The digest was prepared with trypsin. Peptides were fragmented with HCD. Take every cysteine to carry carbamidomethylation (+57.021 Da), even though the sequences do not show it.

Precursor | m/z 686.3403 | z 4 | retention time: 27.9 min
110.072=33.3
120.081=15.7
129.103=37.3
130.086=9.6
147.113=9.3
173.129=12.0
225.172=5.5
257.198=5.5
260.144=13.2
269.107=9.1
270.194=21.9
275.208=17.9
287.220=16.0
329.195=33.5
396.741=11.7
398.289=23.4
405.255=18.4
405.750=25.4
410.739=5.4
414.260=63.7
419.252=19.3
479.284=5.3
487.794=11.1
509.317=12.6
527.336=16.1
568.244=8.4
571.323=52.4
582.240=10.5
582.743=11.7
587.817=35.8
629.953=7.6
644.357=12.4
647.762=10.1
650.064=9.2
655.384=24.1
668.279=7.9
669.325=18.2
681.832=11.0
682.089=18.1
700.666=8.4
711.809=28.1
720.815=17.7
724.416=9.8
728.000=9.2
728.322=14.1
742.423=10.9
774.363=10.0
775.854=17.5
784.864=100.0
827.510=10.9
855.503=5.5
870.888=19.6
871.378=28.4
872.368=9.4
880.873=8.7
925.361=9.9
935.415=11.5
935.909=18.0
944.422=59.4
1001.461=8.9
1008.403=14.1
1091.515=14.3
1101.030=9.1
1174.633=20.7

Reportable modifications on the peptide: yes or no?
No, none.

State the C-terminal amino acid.
Lysine, written K.

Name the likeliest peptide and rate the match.
* RLKEQSIFGDHRDEEEETHMKK (confident, 99%)

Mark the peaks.
y1 at 147.113; y2 at 275.208; y5 at 644.357; y12^2+ at 784.864; y14^2+ at 870.888; y15^2+ at 944.422; y15^3+ at 629.953; b2 at 270.194; b3 at 398.289; b4 at 527.336; b6 at 742.423; b7 at 855.503; b10 at 1174.633; b10^2+ at 587.817; y1-18 at 129.103; y1-17 at 130.086; y2-18 at 257.198; y12-18^2+ at 775.854; y15-18^2+ at 935.415; y15-17^2+ at 935.909; b4-18 at 509.317; b6-18 at 724.416; b7-18^2+ at 419.252; b18-18^2+ at 1091.515; a7 at 827.510; precursor-18^4+ at 681.832; precursor-17^4+ at 682.089; MK internal at 260.144; HM internal at 269.107; H immonium at 110.072; F immonium at 120.081

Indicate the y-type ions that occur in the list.
y1, y2, y5, y12, y14 and y15.

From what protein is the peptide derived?
Drebrin (DBN1, Q16643), residues 250 to 271.

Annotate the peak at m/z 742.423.
m/z 742.423 = b6; the first 6 residues (RLKEQS), charge 1+.